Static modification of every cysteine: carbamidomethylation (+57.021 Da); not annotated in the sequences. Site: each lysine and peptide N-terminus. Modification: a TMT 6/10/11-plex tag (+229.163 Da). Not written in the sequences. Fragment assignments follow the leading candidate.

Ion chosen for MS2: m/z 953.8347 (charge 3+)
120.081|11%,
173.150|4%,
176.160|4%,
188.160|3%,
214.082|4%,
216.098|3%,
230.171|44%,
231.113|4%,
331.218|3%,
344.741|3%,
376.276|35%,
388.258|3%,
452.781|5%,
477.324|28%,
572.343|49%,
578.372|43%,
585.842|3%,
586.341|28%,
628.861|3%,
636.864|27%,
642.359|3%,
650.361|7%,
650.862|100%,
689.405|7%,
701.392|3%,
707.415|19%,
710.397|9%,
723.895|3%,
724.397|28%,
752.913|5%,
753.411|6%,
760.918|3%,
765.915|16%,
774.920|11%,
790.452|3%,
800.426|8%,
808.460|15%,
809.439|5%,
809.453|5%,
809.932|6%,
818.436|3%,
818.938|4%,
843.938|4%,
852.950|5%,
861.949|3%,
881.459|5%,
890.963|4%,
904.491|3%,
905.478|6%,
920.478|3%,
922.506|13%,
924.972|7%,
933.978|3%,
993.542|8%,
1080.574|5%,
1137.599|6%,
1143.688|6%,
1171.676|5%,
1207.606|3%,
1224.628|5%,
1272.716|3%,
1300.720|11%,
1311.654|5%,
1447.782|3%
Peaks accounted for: 376.276 [y1]; 477.324 [y2]; 578.372 [y3]; 707.415 [y4]; 808.460 [y5]; 922.506 [y6]; 993.542 [y7]; 1080.574 [y8]; 1137.599 [y9]; 1224.628 [y10]; 1311.654 [y11]; 331.218 [b1]; 344.741 [b2 2+]; 388.258 [b3 2+]; 452.781 [b4 2+]; 1171.676 [b7]; 586.341 [b7 2+]; 1300.720 [b8]; 650.862 [b8 2+]; 1447.782 [b9]; 724.397 [b9 2+]; 774.920 [b10 2+]; 818.436 [b11 2+]; 861.949 [b12 2+]; 933.978 [b14 2+]; 689.405 [y4-H2O]; 790.452 [y5-H2O]; 904.491 [y6-H2O]; 905.478 [y6-NH3]; 1207.606 [y10-NH3]; 765.915 [b10-H2O 2+]; 852.950 [b12-H2O 2+]; 881.459 [b13-H2O 2+]; 924.972 [b14-H2O 2+]; 1272.716 [a8]; 216.098 [int. NT]; 120.081 [imm. F]; 230.171 [whole tag]; 818.938 [b11 2+ isotope]
Top hit: TKSEN[-17.0265]GLEFTSSGSANTETTK
Confidence: likely
Other candidates: none

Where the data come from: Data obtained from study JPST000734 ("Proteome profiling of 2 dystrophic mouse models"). The sample under study is from Mus musculus. Experimental condition: strain: C57BL/6 background; material: tibialis anterior muscle; health: mixed: healthy and Duchenne muscular dystrophy models; time: 80 weeks of age; multiplexed genotypes: wild type, mdx, mdx52 (3 mice each); fraction: IEF fraction 44. The digest was prepared with trypsin. Fragmentation was carried out by HCD, with Q Exactive as the instrument.